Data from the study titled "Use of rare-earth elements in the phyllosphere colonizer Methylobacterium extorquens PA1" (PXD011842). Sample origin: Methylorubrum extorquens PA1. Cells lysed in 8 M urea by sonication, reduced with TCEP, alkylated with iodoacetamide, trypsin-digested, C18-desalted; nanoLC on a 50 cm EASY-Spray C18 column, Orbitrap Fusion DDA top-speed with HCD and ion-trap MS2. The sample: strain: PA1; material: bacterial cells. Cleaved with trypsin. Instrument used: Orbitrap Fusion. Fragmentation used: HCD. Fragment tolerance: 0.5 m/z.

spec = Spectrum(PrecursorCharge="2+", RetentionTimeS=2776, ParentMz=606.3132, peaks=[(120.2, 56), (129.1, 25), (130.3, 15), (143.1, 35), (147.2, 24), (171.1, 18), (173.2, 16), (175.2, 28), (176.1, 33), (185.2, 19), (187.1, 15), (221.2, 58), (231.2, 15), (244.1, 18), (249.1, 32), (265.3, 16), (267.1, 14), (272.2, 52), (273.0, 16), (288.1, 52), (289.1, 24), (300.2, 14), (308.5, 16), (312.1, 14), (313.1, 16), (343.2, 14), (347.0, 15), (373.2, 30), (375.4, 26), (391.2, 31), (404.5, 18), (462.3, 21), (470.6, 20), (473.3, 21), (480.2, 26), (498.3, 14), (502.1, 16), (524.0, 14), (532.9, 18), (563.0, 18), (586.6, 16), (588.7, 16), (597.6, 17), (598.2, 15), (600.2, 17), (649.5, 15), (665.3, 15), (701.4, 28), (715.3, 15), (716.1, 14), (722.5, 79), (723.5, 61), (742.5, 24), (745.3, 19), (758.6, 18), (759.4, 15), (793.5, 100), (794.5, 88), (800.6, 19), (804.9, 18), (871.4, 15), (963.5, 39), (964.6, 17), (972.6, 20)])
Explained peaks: y1 +R at 175.2 | y4 +ASF at 480.2 | y6 +GQ at 665.3 | y7 +G at 722.5 | y8 +A at 793.5 | y10 +GI at 963.5 | y11^2 +T at 532.9 | b2 +FT at 249.1 | b2-H2O at 231.2 | b3-H2O at 288.1 | a2 at 221.2 | a5 or y4-H2O at 462.3 | precursor-H2O^2 at 597.6 | y10+i at 964.6
Putative peptide: FTGIAGGQASFR
P(correct): 99%
Modified residues: none | Monoisotopic mass: 1210.6095 Da | Bond coverage: 7 of 11 | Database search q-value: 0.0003 | Measured neutral mass: 1210.612 Da